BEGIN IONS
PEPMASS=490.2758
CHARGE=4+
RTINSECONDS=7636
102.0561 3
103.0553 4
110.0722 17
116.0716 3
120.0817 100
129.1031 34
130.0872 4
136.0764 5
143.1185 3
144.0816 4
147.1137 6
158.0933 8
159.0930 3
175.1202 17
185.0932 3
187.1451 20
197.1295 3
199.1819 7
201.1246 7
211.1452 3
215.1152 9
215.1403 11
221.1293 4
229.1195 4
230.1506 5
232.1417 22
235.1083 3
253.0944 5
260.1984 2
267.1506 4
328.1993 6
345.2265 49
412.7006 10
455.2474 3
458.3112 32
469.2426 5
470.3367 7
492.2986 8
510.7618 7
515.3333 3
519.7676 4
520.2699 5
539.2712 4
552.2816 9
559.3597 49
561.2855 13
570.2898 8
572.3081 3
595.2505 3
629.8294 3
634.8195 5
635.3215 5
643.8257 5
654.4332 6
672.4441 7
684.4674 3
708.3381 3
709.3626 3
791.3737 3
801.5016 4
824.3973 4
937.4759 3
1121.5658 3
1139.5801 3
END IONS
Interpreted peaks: 175.1202 = y_1 +R, 232.1417 = y_2 +G, 345.2265 = y_3 +I, 458.3112 = y_4 +L, 559.3597 = y_5 +T, 672.4441 = y_6 +L, 230.1506 = b_2 +TK, 572.3081 = b_5 +ENV, 709.3626 = b_6 +H, 824.3973 = b_7 +D, 412.7006 = b_7++, 937.4759 = b_8 +L, 469.2426 = b_8++, 519.7676 = b_9++ +T, 1139.5801 = b_10 +T, 570.2898 = b_10++, 643.8257 = b_11++ +F, 158.0933 = y_1-NH3, 215.1152 = y_2-NH3, 328.1993 = y_3-NH3, 654.4332 = y_6-H2O, 801.5016 = y_7-H2O, 510.7618 = b_9-H2O++, 1121.5658 = b_10-H2O, 561.2855 = b_10-H2O++, 634.8195 = b_11-H2O++, 187.1451 = internal LT-CO, 197.1295 = internal LT-H2O, 201.1246 = internal DL-CO, 215.1403 = internal LT, 229.1195 = internal DL, 253.0944 = internal HD, 102.0561 = immonium E, 110.0722 = immonium H, 120.0817 = immonium F, 520.2699 = b_9++ isotope, 635.3215 = b_11-H2O++ isotope
Suggested sequence: TKENVHDLTTFLTLIGR, 0.98
PTMs: none | Formula: C87H144N24O27 | Calculated monoisotopic mass: 1957.0633 Da | Precursor mass error: +5.5 ppm | Matched intensity: 77% | Bond coverage: 13 of 16 | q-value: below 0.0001 | Source protein: Small ribosomal subunit protein mS41 (FYV4, Q5A8X7) | Position in protein: 53-69 | Taxon: Candida albicans | Measured neutral mass: 1957.074 Da | Residues the ladder does not order: T1-K2, E3-V5

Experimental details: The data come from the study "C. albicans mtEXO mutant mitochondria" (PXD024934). The sample was obtained from Candida albicans. Sample details: material: isolated mitochondria; extract: FASP trypsin digest. Proteins were subjected to digestion with trypsin. The instrument was LTQ Orbitrap Elite, and the fragmentation method was HCD.